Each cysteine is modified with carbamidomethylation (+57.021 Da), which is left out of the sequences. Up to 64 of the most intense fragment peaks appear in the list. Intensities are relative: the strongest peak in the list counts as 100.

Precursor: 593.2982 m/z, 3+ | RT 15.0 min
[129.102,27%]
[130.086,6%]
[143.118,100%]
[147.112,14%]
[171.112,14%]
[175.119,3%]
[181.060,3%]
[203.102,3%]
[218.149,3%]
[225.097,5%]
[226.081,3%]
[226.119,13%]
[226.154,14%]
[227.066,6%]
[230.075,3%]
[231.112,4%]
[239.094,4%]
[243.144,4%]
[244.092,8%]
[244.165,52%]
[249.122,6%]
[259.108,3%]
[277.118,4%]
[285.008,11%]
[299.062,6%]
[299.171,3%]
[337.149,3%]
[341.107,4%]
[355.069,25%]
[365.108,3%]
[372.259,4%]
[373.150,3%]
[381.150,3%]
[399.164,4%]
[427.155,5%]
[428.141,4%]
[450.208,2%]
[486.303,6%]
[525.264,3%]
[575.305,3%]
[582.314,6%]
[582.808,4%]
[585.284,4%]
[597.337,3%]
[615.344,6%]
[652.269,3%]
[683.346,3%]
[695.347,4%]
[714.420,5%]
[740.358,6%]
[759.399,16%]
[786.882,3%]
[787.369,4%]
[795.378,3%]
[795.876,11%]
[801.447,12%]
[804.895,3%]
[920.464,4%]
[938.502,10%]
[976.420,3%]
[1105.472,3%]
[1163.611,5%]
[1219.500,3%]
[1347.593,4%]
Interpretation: GIQDNSPQHSVENKPK - confident, 99%
Mods: none
Molecular formula: C74H120N24O27
Share of listed intensity explained: 65%
Backbone bonds with an ion: 10 of 15
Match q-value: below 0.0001
Species: Homo sapiens
Measured neutral mass: 1776.873 Da
Explained peaks:
[129.102,27%] y1-H2O+
[130.086,6%] y1-NH3+
[143.118,100%] a2+
[147.112,14%] y1+
[171.112,14%] b2+
[175.119,3%] unknown
[181.060,3%] unknown
[203.102,3%] unknown
[218.149,3%] unknown
[225.097,5%] internal HS
[226.081,3%] unknown
[226.119,13%] internal PQ
[226.154,14%] y2-H2O+
[227.066,6%] unknown
[230.075,3%] internal DN
[231.112,4%] unknown
[239.094,4%] unknown
[243.144,4%] internal NK
[244.092,8%] internal QD
[244.165,52%] y2+
[249.122,6%] unknown
[259.108,3%] unknown
[277.118,4%] unknown
[285.008,11%] unknown
[299.062,6%] unknown
[299.171,3%] b3+
[337.149,3%] unknown
[341.107,4%] unknown
[355.069,25%] unknown
[365.108,3%] unknown
[372.259,4%] y3+
[373.150,3%] unknown
[381.150,3%] unknown
[399.164,4%] unknown
[427.155,5%] unknown
[428.141,4%] unknown
[450.208,2%] internal SPQH
[486.303,6%] y4+
[525.264,3%] unknown
[575.305,3%] unknown
[582.314,6%] y10++
[582.808,4%] unknown
[585.284,4%] unknown
[597.337,3%] y5-H2O+
[615.344,6%] y5+
[652.269,3%] unknown
[683.346,3%] unknown
[695.347,4%] unknown
[714.420,5%] unknown
[740.358,6%] y13++
[759.399,16%] unknown
[786.882,3%] unknown
[787.369,4%] unknown
[795.378,3%] y14-H2O++
[795.876,11%] y14-NH3++
[801.447,12%] y7+
[804.895,3%] unknown
[920.464,4%] unknown
[938.502,10%] y8+
[976.420,3%] unknown
[1105.472,3%] unknown
[1163.611,5%] y10+
[1219.500,3%] unknown
[1347.593,4%] unknown

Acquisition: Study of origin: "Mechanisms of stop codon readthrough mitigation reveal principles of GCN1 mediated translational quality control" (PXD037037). The study covers Caenorhabditis elegans and Homo sapiens. The digesting enzyme was trypsin. The mass spectrometer used was Q Exactive HF, with HCD as the fragmentation method.